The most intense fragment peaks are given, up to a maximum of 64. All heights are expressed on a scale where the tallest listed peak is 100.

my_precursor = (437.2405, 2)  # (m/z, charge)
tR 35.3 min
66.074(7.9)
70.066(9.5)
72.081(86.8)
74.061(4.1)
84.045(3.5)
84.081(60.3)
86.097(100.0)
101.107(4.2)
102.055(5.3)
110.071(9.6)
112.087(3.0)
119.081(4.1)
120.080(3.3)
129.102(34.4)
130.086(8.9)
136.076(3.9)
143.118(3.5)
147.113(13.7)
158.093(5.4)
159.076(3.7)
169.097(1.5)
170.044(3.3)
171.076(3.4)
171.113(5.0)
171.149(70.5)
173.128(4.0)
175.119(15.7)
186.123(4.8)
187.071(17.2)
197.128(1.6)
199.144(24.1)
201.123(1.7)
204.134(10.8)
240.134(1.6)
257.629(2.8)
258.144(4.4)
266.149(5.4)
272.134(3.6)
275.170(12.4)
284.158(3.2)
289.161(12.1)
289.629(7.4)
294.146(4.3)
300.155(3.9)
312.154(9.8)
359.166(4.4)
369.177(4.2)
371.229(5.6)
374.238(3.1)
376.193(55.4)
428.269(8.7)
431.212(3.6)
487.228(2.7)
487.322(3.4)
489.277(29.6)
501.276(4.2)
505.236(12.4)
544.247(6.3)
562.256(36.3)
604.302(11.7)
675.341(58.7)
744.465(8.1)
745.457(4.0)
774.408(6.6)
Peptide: VVADISNR
Chance of being right: 90%
Chemical formula: C36H64N12O13 | Precursor error: -5.9 ppm | Explained intensity: 60% | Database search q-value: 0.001 | From protein: Scinderin (Scin, Q60604) | Taxon: Mus musculus | Neutral mass: 872.466 Da | Order not fixed by the main ion series: none
Interpreted peaks: {"imm. L/I": 86.097, "imm. V": 72.081, "a2": 171.149, "y6": 675.341, "y3": 376.193, "y4": 489.277, "b2": 199.144, "internal AD": 187.071, "y1": 175.119, "y2": 289.161, "y5": 604.302, "y7": 774.408, "y1-NH3": 158.093, "internal VA": 171.113, "y3-NH3": 359.166, "y5-NH3++": 294.146, "internal IS-CO": 173.128, "internal ADI": 300.155, "internal AD-CO": 159.076, "y2-NH3": 272.134, "internal VA-CO": 143.118, "imm. R-NH3": 112.087, "internal IS": 201.123}

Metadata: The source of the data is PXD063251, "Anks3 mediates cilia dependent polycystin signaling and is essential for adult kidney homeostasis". The sample originates from Mus musculus. The sample: strain: Pkd1 flox/flox; Pax8rtTA; TetOCre; material: primary kidney cell culture; extract: anti-Anks3 immunoprecipitate, 75 kDa gel band. The protein sample was treated with trypsin for digestion. Spectra were acquired on Q Exactive Plus.